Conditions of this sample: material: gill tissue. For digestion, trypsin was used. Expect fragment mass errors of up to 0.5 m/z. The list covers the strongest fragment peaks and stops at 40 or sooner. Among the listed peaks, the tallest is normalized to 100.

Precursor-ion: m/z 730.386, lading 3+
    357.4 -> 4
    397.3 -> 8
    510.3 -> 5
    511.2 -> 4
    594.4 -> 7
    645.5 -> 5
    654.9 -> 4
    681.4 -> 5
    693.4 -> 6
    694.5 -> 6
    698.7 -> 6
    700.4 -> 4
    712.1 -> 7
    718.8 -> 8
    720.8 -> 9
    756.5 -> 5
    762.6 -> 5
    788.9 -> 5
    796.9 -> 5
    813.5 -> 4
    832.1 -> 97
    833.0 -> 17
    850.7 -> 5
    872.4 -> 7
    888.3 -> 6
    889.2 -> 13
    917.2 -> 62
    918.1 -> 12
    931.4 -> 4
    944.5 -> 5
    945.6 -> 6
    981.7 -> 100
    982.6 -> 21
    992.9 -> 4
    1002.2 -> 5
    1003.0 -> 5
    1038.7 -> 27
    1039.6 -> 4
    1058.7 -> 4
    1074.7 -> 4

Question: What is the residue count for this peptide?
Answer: The peptide is 19 residues long.

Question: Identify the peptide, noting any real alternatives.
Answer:
1) INEGIAQYLIDNKLDNIDK, firm

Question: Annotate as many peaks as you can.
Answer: 594.4 -> y10(2+), 832.1 -> y14(2+), 888.3 -> y15(2+) +I, 917.2 -> y16(2+) +G, 981.7 -> y17(2+) +E, 1038.7 -> y18(2+) +N, 889.2 -> b8, 1002.2 -> b9 +L, 850.7 -> b15(2+)

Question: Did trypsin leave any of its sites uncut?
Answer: After K13; 1 in total.

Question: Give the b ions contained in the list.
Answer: b8, b9 and b15.